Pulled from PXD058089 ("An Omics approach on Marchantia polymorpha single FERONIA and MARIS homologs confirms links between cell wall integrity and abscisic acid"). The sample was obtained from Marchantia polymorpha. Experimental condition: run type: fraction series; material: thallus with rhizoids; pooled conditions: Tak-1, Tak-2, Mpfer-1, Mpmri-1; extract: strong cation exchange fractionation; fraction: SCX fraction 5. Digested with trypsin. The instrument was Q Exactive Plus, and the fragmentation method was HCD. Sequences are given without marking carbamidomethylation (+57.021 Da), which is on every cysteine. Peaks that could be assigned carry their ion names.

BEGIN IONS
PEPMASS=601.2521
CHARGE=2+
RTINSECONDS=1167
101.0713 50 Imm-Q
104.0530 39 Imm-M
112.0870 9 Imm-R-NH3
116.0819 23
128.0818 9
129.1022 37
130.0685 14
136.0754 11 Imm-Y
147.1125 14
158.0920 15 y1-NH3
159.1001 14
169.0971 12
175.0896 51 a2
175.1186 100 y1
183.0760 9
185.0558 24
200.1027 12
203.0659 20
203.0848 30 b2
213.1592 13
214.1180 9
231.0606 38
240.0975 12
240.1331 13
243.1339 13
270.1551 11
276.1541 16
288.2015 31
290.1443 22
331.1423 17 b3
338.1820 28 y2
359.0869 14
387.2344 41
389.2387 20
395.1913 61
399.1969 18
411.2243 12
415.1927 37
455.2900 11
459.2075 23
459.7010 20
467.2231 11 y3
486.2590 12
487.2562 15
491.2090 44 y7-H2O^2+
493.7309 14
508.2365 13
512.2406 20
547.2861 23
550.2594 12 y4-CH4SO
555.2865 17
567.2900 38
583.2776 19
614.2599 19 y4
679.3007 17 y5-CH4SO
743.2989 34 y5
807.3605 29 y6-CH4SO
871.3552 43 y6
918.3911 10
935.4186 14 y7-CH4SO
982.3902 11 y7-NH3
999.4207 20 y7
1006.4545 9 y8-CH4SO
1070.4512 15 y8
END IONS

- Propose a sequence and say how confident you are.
  * MAQQEM[Oxidation]EYR, 0.99

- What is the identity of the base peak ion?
  The peak at m/z 175.1186 is the ion y1, which here means the last residue (R), charge 1+.

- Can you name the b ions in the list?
  b2 and b3.

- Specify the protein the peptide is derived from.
  Mitochondrial import inner membrane translocase subunit (AXG93_3893s1040, A0A176WA86), residues 21 to 29; number of other genes with the same peptide: 1.